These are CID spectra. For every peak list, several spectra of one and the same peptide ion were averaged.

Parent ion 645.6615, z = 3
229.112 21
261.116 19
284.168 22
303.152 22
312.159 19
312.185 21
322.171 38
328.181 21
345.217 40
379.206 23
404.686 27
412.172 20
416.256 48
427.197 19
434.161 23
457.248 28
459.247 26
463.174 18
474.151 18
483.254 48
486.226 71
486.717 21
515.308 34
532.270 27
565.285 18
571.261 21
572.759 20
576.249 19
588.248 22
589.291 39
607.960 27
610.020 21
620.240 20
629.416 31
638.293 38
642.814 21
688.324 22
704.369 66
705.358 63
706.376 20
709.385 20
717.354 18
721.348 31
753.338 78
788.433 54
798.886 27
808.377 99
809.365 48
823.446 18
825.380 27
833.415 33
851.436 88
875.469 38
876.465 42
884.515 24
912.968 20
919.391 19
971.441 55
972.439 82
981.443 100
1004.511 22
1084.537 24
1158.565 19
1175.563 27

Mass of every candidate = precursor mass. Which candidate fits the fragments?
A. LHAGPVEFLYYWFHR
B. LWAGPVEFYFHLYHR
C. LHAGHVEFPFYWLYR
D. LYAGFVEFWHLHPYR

Candidate A. A count of matched b and y ions gives 10 for A, 1 for B, 1 for C and 1 for D.

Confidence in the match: 99%
Marked peaks: 312.19 [y2]; 379.21 [b4]; 404.69 [y5²⁺]; 459.25 [y3]; 486.23 [y6²⁺]; 607.96 [y14³⁺]; 704.37 [b7]; 721.35 [y10-H2O²⁺]; 798.89 [y12-NH3²⁺]; 808.38 [y5]; 823.45 [a8]; 833.42 [b8-H2O]; 851.44 [b8]; 971.44 [y6]; 1084.54 [y7]